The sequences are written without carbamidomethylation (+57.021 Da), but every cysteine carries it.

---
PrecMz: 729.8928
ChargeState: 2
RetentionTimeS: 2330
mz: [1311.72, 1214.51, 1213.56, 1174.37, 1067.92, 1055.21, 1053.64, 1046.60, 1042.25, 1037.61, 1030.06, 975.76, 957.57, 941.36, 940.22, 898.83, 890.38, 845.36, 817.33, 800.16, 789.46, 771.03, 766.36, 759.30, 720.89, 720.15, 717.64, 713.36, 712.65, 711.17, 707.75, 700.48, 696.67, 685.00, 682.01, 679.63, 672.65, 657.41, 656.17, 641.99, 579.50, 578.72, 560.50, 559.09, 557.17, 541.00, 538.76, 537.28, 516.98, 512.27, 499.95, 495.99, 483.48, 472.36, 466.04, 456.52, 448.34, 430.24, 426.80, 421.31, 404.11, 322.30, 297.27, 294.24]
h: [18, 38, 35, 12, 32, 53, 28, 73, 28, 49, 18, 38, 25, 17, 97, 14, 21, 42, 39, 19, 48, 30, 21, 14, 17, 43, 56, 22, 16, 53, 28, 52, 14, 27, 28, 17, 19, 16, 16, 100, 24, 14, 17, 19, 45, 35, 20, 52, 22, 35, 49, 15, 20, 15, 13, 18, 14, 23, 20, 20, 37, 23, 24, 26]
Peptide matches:
#1 DLALAWTQGVGATR (99%)
Error: +5.7 ppm; Matched intensity: 13%; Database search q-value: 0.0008; Protein match: Ketol-acid reductoisomerase (NADP(+)) (ilvC, A0A2T5IKW6); Location: 162-175; Precursor neutral mass: 1457.771 Da
Assigned peaks: y(10)+ 1046.60, y(8)+ 789.46, y(9)+ 975.76, y(4)+ 404.11, y(13)++ 672.65, y(6)+ 560.50, p-H2O++ 720.89

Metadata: The sample was taken from Trichococcus patagoniensis. Recorded for this sample: strain: DSM 18806T; material: cells; treatment: growth at 30 °C; extract: French press lysate, in-gel tryptic digest; fraction: gel slice b. Protease: trypsin. Fragment spectra were generated by CID and measured on LTQ Orbitrap. Fragment m/z values are accurate only to about 0.5.